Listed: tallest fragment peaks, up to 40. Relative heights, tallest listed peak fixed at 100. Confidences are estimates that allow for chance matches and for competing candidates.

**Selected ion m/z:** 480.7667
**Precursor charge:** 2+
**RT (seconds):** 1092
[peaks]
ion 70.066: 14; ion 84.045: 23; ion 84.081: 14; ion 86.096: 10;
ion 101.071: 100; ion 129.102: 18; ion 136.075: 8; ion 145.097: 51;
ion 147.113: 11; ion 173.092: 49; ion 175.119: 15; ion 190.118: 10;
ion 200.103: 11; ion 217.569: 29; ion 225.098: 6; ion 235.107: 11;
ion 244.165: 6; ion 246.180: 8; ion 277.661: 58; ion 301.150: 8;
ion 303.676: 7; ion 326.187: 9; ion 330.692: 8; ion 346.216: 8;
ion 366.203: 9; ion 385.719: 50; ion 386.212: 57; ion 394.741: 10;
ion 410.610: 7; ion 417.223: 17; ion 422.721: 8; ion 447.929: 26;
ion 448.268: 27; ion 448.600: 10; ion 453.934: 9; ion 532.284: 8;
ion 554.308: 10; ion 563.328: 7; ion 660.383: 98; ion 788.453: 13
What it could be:
- TAQPYRPK	0.98
PTMs: none | Formula: C43H69N13O12 | Share of listed intensity explained: 57% | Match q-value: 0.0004 | From protein: Transient receptor potential cation channel subfamily M member 7 (Trpm7, Q923J1) | Protein positions: 583-590 | Taxon: Mus musculus | Residues whose order the peaks leave open: T1-A2, Y5-R6
Peak identities: 70.066 P immonium | 84.045 Q-NH3 immonium | 84.081 K-NH3 immonium | 101.071 Q immonium | 129.102 y1-H2O | 136.075 Y immonium | 145.097 a2 | 147.113 y1 | 173.092 b2 | 244.165 y2 | 301.150 b3 | 330.692 y5²⁺ | 386.212 y6-NH3²⁺ | 417.223 int PYR | 563.328 y4 | 660.383 y5

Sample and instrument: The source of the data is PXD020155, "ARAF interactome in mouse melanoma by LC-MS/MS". The sample material stems from Mus musculus. The sample: strain: NRAS-mutated mouse melanoma cells; material: cultured melanoma cells; medium: HAM F-12 with 10% fetal bovine serum; extract: anti-ARAF immunoprecipitation, on-bead tryptic digest. The protease used was trypsin. Measured on Q Exactive HF-X (HCD).